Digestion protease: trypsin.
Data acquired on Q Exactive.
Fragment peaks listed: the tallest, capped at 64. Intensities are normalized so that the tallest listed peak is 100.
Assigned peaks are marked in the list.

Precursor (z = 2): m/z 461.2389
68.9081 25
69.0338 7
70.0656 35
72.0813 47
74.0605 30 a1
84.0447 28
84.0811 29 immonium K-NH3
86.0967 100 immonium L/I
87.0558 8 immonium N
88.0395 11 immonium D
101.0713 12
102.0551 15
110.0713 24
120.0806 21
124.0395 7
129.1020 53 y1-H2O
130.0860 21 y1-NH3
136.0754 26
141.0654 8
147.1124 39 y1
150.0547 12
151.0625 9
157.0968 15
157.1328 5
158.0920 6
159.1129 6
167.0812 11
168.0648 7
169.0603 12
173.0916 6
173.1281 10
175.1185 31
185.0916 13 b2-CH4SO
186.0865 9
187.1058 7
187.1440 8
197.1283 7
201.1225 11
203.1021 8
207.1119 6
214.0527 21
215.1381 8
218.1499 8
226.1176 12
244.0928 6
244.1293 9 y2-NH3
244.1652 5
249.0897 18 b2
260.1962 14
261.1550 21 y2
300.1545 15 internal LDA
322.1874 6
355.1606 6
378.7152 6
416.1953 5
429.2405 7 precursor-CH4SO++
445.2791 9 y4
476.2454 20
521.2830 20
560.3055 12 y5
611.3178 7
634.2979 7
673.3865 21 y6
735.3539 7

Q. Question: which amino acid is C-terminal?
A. Lysine, symbol K.

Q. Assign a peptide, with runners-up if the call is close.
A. TM[+15.9949]LDALNK (99%)

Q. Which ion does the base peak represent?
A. Ion: immonium L/I. m/z: 86.0967. Corresponds to the immonium ion of leucine or isoleucine.

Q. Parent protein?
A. Regulator of G-protein signaling 9-binding protein (si:ch73-167i17.6, A0A8M2BH52), residues 8 to 15.

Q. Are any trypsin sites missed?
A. None were missed.